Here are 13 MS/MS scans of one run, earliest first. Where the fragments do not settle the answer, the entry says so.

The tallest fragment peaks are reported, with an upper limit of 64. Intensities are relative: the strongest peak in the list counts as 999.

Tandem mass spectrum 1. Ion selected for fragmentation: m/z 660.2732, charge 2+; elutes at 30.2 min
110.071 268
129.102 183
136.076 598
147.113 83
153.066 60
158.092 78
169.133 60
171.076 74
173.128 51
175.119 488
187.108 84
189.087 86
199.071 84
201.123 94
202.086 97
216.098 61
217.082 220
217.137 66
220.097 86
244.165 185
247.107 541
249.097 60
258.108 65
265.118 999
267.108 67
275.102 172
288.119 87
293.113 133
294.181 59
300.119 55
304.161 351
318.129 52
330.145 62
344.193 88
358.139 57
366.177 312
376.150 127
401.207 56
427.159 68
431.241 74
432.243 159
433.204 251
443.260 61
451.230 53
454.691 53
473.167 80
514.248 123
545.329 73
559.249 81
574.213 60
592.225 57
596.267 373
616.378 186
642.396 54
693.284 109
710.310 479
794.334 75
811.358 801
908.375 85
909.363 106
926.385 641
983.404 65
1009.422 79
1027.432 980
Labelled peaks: 175.119 y1 +R; 304.161 y2 +E; 433.204 y3 +E; 596.267 y4 +Y; 710.310 y5 +N; 811.358 y6 +T; 926.385 y7 +D; 1027.432 y8 +T; 293.113 b2 +EY; 158.092 y1-NH3; 693.284 y5-NH3; 794.334 y6-NH3; 908.375 y7-H2O; 909.363 y7-NH3; 454.691 y7-H2O++; 1009.422 y8-H2O; 275.102 b2-H2O; 376.150 b3-H2O; 592.225 b5-H2O; 265.118 a2; 189.087 internal TD-CO; 199.071 internal TD-H2O; 216.098 internal TN; 217.082 internal TD; 300.119 internal TDT-H2O; 318.129 internal TDT; 136.076 Imm-Y
Leading candidate: EYTDTNYEER
How sure: 99%

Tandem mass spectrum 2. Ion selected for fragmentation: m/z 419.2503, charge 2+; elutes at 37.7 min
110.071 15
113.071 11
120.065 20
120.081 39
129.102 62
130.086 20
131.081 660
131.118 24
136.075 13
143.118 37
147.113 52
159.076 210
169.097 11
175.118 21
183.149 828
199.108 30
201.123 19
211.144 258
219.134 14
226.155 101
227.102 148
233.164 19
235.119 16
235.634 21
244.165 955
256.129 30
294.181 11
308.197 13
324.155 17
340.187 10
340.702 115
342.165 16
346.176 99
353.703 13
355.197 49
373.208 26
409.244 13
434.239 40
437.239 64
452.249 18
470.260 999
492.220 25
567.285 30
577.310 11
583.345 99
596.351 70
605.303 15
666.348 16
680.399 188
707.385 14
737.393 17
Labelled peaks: 147.113 y1 +K; 244.165 y2 +P; 373.208 y3 +E; 294.181 b3 +PVP; 129.102 y1-H2O; 130.086 y1-NH3; 226.155 y2-H2O; 355.197 y3-H2O
Leading candidate: PVPGLEPK picked at isotope +1
How sure: 25%
Also possible: LQGGPPLR (20%); other (55%)

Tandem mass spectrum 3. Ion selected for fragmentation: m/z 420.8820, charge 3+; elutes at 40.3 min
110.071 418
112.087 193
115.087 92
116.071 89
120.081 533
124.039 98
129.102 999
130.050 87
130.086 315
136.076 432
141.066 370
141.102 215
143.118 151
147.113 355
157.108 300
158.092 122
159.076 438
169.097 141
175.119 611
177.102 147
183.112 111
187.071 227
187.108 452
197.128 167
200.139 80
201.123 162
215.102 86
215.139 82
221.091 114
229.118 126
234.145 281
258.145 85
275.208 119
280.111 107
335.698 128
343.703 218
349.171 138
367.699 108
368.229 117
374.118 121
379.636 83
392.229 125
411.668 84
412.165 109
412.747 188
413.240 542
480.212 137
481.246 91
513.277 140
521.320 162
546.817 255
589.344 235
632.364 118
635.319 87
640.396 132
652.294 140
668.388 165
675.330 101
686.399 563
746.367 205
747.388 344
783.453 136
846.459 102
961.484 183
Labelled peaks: 147.113 y1 +K; 275.208 y2 +K; 632.364 y5 +EEV; 747.388 y6 +D; 846.459 y7 +V; 961.484 y8 +D; 481.246 y8++; 187.071 b2 +GE; 129.102 y1-H2O; 130.086 y1-NH3; 159.076 a2
Leading candidate: GEIDVDEEVKK
How sure: 99%

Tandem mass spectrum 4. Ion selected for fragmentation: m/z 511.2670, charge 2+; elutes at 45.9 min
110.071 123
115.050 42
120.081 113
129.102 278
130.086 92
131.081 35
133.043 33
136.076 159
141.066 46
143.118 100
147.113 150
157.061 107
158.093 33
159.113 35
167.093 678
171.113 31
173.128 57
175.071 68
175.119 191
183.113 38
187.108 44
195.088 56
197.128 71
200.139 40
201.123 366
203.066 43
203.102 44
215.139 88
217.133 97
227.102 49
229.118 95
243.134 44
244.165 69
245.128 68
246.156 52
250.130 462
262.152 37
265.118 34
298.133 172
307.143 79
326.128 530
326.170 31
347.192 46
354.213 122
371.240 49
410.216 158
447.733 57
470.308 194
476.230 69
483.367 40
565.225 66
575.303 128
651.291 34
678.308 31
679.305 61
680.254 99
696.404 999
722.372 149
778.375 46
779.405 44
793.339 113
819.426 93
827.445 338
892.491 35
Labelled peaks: 175.119 y1 +R; 371.240 y3 +PV; 470.308 y4 +V; 696.404 y6 +PE; 827.445 y7 +M; 326.128 b2 +H[+57.0215]M; 651.291 b5 +PEV; 158.093 y1-NH3; 354.213 y3-NH3; 167.093 a1; 298.133 a2; 197.128 internal VP; 201.123 internal EV-CO; 227.102 internal PE; 229.118 internal EV; 326.170 internal PEV; 110.071 Imm-H
Leading candidate: H[+57.0215]MPEVPVR
How sure: 60%
Also possible: [+57.0215]-HMPEVPVR (30%)

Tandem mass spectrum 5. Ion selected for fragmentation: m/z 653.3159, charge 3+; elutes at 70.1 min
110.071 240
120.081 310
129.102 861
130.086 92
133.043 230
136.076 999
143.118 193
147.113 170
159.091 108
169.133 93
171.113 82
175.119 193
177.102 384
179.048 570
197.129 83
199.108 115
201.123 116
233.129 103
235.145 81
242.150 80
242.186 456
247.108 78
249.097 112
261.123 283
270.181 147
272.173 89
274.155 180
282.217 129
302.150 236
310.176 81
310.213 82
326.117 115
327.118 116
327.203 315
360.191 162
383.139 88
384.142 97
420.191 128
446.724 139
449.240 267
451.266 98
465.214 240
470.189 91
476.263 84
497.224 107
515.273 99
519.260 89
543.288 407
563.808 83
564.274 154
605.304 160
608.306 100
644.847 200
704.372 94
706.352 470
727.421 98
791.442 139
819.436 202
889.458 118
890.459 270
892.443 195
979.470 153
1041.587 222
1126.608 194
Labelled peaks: 147.113 y1 +K; 310.176 y2 +Y; 892.443 y7; 446.724 y7++; 543.288 b5; 706.352 b6 +Y; 819.436 b7 +L; 979.470 b8 +C[+57.0215]; 129.102 y1-H2O; 130.086 y1-NH3; 791.442 a7; 470.189 internal PEEN; 133.043 Imm-C(cam); 136.076 Imm-Y
Leading candidate: RITGDYLC[+57.0215]SPEENIYK
How sure: 90%

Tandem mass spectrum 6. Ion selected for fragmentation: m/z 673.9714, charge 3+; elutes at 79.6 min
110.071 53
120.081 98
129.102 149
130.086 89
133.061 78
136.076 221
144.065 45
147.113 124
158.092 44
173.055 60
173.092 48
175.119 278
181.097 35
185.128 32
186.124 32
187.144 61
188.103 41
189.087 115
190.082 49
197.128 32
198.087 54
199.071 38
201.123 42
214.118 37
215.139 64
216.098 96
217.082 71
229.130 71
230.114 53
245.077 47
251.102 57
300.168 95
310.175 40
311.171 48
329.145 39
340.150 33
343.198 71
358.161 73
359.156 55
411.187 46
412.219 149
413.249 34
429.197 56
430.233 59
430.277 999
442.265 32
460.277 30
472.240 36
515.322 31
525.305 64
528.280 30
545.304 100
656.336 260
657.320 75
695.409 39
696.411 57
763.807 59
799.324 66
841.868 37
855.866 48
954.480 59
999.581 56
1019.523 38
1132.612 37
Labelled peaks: 147.113 y1 +K; 310.175 y2 +Y; 763.807 b12++; 799.324 b13++ +A; 855.866 b14++ +L; 129.102 y1-H2O; 130.086 y1-NH3; 251.102 a2; 136.076 Imm-Y
Leading candidate: DYQDVRNEIPEEALYK with a calcium ion in place of two protons (+37.947 Da) (unlocalised)
How sure: 40%
Also possible: other (60%)

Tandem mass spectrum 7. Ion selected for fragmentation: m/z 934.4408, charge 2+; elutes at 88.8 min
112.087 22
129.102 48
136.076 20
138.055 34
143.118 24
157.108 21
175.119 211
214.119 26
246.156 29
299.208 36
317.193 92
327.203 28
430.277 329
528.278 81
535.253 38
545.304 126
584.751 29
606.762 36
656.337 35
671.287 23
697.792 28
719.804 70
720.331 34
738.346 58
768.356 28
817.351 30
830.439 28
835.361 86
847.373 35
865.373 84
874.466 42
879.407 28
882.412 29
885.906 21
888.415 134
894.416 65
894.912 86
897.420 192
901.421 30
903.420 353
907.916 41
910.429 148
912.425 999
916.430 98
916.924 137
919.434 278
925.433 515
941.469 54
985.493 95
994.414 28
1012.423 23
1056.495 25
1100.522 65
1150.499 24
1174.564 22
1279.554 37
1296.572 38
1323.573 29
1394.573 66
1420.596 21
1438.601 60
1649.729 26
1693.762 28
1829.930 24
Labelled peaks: 175.119 y1 +R; 246.156 y2 +A; 317.193 y3 +A; 430.277 y4 +I; 545.304 y5 +D; 874.466 y8 +TVE; 1174.564 y11 +GNE; 671.287 y12++ +E[+37.9559]; 214.119 b3 +GVG; 327.203 b4 +I; 865.373 b9; 994.414 b10 +E; 1323.573 b13 +TVE; 1438.601 b14 +D; 1693.762 b17 +IAA; 157.108 y1-H2O; 528.278 y5-NH3; 656.337 y6-H2O; 985.493 y9-H2O; 1100.522 y10-NH3; 897.420 y17-NH3++; 847.373 b9-H2O; 1420.596 b14-H2O; 129.102 a2; 299.208 a4; 925.433 p-H2O++; 112.087 Imm-R-NH3
Leading candidate: GVGIISEGNETVEDIAAR with a potassium ion in place of a proton (+37.956 Da); the site is not settled
How sure: 90%

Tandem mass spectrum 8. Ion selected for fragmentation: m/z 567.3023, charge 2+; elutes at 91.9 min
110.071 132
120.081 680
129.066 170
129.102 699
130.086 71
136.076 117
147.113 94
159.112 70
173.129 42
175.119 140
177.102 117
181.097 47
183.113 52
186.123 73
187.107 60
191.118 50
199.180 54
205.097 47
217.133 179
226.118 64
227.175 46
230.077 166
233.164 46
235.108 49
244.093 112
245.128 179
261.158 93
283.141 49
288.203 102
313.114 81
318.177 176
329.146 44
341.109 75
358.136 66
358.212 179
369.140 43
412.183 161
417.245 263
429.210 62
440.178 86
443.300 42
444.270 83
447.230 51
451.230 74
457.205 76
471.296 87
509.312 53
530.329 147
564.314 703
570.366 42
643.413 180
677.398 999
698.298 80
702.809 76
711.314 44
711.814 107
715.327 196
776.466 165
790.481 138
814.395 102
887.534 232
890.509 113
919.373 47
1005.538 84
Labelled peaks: 288.203 y2 +RL; 417.245 y3 +E; 564.314 y4 +F; 677.398 y5 +I; 776.466 y6 +V; 890.509 y7 +N; 1005.538 y8 +D; 129.066 b2 +GA; 244.093 b3 +D; 358.136 b4 +N; 457.205 b5 +V; 341.109 b4-NH3; 440.178 b5-NH3; 429.210 a5; 230.077 internal DN; 233.164 internal IF-CO; 261.158 internal IF; 329.146 internal DNV; 120.081 Imm-F
Leading candidate: GADNVIFERL
How sure: 99%

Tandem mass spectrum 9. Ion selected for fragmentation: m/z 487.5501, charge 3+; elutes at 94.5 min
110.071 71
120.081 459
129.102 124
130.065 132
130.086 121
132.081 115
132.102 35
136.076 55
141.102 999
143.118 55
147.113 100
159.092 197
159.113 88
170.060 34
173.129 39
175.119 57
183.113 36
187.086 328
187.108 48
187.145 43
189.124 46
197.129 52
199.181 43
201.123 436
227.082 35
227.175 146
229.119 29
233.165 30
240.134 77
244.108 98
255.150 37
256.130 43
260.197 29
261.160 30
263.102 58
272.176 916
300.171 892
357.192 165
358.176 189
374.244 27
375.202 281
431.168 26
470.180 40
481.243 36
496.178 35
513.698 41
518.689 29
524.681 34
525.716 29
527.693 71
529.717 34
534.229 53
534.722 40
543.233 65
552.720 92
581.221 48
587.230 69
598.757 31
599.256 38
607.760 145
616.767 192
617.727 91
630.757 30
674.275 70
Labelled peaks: 147.113 y1 +K; 260.197 y2 +L; 543.233 y9++; 616.767 y10++ +F; 229.119 b2 +DL; 527.693 b9++; 129.102 y1-H2O; 130.086 y1-NH3; 534.229 y9-H2O++; 534.722 y9-NH3++; 607.760 y10-H2O++; 358.176 b3-H2O; 518.689 b9-H2O++; 201.123 a2; 110.071 Imm-H; 120.081 Imm-F
Leading candidate: DLFSEAHSEFLK and a calcium ion in place of two protons (+37.947 Da), position not fixed by the fragments
How sure: 40%
Also possible: other (60%)

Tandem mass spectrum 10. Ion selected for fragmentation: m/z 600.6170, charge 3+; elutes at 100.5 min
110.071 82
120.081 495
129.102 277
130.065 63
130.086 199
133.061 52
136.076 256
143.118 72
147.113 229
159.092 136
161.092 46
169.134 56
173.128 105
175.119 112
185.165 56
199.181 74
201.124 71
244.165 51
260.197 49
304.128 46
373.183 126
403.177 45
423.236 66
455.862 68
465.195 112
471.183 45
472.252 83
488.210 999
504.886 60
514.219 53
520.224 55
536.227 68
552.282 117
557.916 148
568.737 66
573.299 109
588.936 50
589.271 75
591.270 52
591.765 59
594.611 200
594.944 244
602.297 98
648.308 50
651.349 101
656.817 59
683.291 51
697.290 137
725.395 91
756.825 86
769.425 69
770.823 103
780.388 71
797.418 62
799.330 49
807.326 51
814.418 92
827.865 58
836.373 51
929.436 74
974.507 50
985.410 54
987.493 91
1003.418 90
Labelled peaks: 147.113 y1 +K; 260.197 y2 +L; 1003.418 y7; 656.817 y10++ +IPV; 373.183 b3 +RTD; 488.210 b4 +D; 797.418 b7 +IPV; 697.290 b11++; 770.823 b12++ +F; 129.102 y1-H2O; 130.086 y1-NH3; 799.330 y6-H2O; 985.410 y7-H2O; 591.270 y9-H2O++; 591.765 y9-NH3++; 648.308 y10-NH3++; 471.183 b4-NH3; 780.388 b7-NH3; 769.425 a7; 594.611 p-H2O+++; 594.944 p-NH3+++; 120.081 Imm-F; 159.092 Imm-W
Leading candidate: RTDDIPVWDQEFLK with a potassium ion in place of a proton (+37.956 Da) (unlocalised)
How sure: 40%
Also possible: other (60%)

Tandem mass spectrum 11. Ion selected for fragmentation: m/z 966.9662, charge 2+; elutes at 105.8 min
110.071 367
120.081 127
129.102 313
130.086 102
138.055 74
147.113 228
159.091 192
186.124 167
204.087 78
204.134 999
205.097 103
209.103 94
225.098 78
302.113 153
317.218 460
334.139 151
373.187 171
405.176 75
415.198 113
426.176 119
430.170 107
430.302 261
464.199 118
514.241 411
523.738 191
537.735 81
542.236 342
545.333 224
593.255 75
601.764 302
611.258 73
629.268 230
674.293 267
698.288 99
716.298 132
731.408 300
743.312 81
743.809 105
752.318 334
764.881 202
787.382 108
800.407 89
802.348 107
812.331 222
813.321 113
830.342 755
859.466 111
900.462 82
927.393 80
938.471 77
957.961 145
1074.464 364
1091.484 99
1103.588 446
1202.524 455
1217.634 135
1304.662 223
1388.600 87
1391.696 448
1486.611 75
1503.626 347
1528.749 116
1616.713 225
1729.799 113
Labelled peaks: 147.113 y1 +K; 204.134 y2 +G; 317.218 y3 +I; 430.302 y4 +L; 545.333 y5 +D; 731.408 y6 +W; 859.466 y7 +Q; 1103.588 y9 +PF; 1217.634 y10 +N; 1304.662 y11 +S; 1391.696 y12 +S; 1528.749 y13 +H; 764.881 y13++; 205.097 b2 +FG; 334.139 b3 +E; 405.176 b4 +A; 542.236 b5 +H; 629.268 b6 +S; 716.298 b7 +S; 830.342 b8 +N; 927.393 b9 +P; 464.199 b9++; 1074.464 b10 +F; 537.735 b10++; 1202.524 b11 +Q; 601.764 b11++; 1388.600 b12 +W; 1503.626 b13 +D; 752.318 b13++; 1616.713 b14 +L; 1729.799 b15 +I; 129.102 y1-H2O; 130.086 y1-NH3; 186.124 y2-H2O; 611.258 b6-H2O; 698.288 b7-H2O; 812.331 b8-H2O; 813.321 b8-NH3; 593.255 b11-NH3++; 1486.611 b13-NH3; 743.312 b13-H2O++; 743.809 b13-NH3++; 514.241 a5; 802.348 a8; 957.961 p-H2O++; 209.103 internal AH; 225.098 internal HS; 302.113 internal WD; 373.187 internal PFQ; 415.198 internal WDL; 426.176 internal HSSN; 430.170 internal QWD; 674.293 internal PFQWD; 787.382 internal PFQWDL; 110.071 Imm-H; 120.081 Imm-F; 159.091 Imm-W
Leading candidate: FGEAHSSNPFQWDLIGK
How sure: 75%
Also possible: other (25%)

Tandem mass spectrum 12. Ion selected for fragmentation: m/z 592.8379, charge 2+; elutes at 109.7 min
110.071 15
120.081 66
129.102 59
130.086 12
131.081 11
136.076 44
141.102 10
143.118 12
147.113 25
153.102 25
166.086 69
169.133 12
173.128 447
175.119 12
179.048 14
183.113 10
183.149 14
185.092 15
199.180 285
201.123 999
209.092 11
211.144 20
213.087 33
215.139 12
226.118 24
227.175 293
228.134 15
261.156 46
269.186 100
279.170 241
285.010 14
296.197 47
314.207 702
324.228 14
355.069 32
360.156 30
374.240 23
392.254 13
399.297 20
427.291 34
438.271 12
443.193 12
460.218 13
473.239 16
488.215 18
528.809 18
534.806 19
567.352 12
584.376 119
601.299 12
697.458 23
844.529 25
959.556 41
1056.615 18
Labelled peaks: 147.113 y1 +K; 261.156 y2 +N; 374.240 y3 +L; 584.376 y5 +PL; 697.458 y6 +L; 844.529 y7 +F; 959.556 y8 +D; 1056.615 y9 +P; 528.809 y9++; 226.118 b2 +[+57.0215]-AP; 488.215 b4 +DF; 601.299 b5 +L; 129.102 y1-H2O; 130.086 y1-NH3; 567.352 y5-NH3; 460.218 a4; 120.081 Imm-F
Leading candidate: [+57.0215]-APDFLPLLNK
How sure: 35%
Also possible: other (65%)

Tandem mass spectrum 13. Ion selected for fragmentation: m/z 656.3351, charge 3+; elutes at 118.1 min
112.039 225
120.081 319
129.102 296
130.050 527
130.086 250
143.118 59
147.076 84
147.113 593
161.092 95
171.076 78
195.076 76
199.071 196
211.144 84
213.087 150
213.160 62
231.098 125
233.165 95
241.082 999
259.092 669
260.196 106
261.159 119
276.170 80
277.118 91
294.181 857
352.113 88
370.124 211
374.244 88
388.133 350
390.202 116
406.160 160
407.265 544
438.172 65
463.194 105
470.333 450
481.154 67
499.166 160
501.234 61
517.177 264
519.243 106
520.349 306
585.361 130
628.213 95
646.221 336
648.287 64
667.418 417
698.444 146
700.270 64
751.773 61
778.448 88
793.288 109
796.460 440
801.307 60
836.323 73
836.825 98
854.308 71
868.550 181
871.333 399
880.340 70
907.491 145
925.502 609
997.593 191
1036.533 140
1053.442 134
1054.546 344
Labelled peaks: 147.113 y1 +K; 260.196 y2 +L; 470.333 y4 +PL; 585.361 y5 +D; 698.444 y6 +I; 868.550 y8 +GL; 997.593 y9 +E; 438.172 b4; 700.270 b6 +FD; 871.333 b8 +NG; 129.102 y1-H2O; 130.086 y1-NH3; 854.308 b8-NH3; 120.081 Imm-F
Leading candidate: GNHEFDNGVEGLIDPLLK
How sure: 99%

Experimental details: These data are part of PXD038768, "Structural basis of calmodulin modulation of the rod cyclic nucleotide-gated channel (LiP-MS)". The sample was prepared from Bos taurus. Conditions of this sample: material: rod outer segment membranes. Digestion was done with trypsin. Data were collected with HCD fragmentation on Orbitrap Exploris 480.